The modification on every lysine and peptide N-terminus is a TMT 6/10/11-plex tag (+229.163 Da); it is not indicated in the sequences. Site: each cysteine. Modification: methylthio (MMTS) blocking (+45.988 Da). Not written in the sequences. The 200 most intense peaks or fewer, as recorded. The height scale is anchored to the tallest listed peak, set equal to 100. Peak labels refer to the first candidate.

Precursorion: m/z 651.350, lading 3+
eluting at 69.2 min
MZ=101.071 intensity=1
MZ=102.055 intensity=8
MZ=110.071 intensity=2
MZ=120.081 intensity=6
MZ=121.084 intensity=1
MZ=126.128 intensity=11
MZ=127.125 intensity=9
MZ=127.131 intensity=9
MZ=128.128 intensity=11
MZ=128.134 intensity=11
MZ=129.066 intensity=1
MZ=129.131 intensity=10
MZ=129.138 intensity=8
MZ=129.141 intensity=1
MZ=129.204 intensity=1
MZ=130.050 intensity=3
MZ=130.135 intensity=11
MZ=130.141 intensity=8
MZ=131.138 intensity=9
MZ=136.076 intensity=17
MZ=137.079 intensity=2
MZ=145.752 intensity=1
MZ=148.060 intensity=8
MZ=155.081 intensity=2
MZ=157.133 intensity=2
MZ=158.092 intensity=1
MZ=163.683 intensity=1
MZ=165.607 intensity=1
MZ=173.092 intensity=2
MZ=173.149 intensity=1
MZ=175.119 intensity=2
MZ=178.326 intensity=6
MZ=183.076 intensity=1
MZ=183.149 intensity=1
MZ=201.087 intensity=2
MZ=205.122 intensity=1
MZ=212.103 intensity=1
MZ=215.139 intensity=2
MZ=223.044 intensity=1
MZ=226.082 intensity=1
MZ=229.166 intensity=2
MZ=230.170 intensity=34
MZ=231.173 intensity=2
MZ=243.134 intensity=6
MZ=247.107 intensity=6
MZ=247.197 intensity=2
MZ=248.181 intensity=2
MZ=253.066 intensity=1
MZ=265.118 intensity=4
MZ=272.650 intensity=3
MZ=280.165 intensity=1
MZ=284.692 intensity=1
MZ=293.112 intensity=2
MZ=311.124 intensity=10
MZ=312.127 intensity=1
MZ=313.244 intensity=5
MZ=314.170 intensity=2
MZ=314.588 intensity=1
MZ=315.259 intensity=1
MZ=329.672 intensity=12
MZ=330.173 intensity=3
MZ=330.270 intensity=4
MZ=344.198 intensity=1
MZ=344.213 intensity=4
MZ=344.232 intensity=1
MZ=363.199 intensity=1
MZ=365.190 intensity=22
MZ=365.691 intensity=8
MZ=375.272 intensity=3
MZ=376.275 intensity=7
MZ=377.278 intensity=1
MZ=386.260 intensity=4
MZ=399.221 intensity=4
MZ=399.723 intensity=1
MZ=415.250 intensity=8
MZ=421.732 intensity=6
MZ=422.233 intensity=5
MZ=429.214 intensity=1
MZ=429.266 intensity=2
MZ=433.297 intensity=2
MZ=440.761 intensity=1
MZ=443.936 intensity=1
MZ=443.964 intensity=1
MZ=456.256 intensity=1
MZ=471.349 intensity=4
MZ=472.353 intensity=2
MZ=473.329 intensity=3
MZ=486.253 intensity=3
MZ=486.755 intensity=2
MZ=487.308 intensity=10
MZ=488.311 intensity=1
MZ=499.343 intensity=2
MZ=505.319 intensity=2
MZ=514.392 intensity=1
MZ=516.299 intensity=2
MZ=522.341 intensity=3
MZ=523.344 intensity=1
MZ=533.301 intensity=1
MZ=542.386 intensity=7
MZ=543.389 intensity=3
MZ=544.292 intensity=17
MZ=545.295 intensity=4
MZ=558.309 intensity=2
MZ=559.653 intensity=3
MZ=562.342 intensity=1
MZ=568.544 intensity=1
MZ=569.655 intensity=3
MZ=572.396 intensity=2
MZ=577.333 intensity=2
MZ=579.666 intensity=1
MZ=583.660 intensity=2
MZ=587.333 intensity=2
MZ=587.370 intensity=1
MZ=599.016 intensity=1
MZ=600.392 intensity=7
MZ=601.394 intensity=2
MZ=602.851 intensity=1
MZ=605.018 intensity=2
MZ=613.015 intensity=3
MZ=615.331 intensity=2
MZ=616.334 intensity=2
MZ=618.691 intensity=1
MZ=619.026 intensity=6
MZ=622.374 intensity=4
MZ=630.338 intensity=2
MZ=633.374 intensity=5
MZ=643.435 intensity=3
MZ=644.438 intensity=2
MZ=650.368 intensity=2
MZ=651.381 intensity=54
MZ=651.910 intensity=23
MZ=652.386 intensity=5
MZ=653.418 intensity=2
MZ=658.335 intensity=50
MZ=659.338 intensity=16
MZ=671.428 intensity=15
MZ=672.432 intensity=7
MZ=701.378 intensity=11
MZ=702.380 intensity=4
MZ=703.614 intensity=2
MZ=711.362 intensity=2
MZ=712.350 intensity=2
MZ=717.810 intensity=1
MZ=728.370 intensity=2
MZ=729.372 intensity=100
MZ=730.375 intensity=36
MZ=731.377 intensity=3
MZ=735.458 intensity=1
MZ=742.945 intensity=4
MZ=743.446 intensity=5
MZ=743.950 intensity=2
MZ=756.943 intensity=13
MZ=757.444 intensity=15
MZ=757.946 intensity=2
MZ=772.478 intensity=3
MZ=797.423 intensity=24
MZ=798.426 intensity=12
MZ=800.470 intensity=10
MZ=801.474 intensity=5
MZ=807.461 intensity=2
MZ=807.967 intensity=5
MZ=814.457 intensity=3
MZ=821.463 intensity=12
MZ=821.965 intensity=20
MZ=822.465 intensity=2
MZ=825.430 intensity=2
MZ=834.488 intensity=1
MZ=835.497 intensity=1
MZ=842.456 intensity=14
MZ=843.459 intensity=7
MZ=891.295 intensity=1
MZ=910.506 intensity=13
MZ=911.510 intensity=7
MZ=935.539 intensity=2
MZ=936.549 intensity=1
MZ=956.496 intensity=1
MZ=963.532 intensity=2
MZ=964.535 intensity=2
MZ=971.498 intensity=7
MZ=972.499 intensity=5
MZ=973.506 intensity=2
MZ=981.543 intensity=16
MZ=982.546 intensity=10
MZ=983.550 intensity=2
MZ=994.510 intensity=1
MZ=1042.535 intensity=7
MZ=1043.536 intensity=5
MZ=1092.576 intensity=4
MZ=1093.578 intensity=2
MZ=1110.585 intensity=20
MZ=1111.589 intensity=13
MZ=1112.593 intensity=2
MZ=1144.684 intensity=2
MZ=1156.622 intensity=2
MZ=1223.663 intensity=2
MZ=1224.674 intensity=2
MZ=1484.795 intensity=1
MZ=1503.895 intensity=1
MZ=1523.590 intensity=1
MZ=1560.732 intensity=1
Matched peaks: 148.060 y1 +E, 311.124 y2 +Y, 797.423 y4 +KE, 910.506 y5 +L, 981.543 y6 +A, 1110.585 y7 +E, 1223.663 y8 +I, 344.213 b1 +N, 415.250 b2 +A, 544.292 b3 +E, 658.335 b4 +N, 729.372 b5 +A, 842.456 b6 +I, 971.498 b7 +E, 1042.535 b8 +A, 756.943 b10++ +LK, 821.463 b11++ +E, 130.050 y1-H2O, 293.112 y2-H2O, 963.532 y6-H2O, 1092.576 y7-H2O, 711.362 b5-H2O, 712.350 b5-NH3, 825.430 b6-NH3, 516.299 a3, 630.338 a4, 701.378 a5, 814.457 a6, 173.092 internal AE-CO, 183.076 internal AE-H2O, 201.087 internal AE, 215.139 internal IE-CO, 243.134 internal IE, 314.170 internal AIE, 471.349 internal LK, 487.308 internal KE, 542.386 internal ALK, 600.392 internal LKE, 650.368 internal KEY, 671.428 internal EALK, 102.055 imm(E), 136.076 imm(Y), 230.170 tag ion, 126.128 reporter ion, 127.125 reporter ion, 127.131 reporter ion, 128.128 reporter ion, 128.134 reporter ion, 129.131 reporter ion, 129.138 reporter ion, 129.141 reporter ion, 130.135 reporter ion, 130.141 reporter ion, 131.138 reporter ion, 137.079 imm(Y) isotope, 231.173 tag ion isotope, 312.127 y2 isotope, 472.353 internal LK isotope, 488.311 internal KE isotope, 543.389 internal ALK isotope, 545.295 b3 isotope, 601.394 internal LKE isotope, 659.338 b4 isotope, 672.432 internal EALK isotope, 702.380 a5 isotope, 730.375 b5 isotope, 731.377 b5 2nd isotope, 757.444 b10++ isotope, 757.946 b10++ 2nd isotope, 798.426 y4 isotope, 821.965 b11++ isotope, 822.465 b11++ 2nd isotope, 843.459 b6 isotope, 911.510 y5 isotope, 964.535 y6-H2O isotope, 972.499 b7 isotope, 973.506 b7 2nd isotope, 982.546 y6 isotope, 983.550 y6 2nd isotope, 1043.536 b8 isotope, 1093.578 y7-H2O isotope, 1111.589 y7 isotope, 1112.593 y7 2nd isotope, 1224.674 y8 isotope
Interpretation: NAENAIEALKEYE
Confidence: 0.99
Formula: C80[13C]8H140N18[15N]2O29 | Backbone bonds with an ion: 12 of 12 | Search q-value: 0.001 | Specificity: one end was not made by the enzyme | Residues whose order the peaks leave open: none

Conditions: Sample from Mus musculus. The protein sample was treated with trypsin for digestion. The spectra were recorded on Orbitrap Fusion Lumos.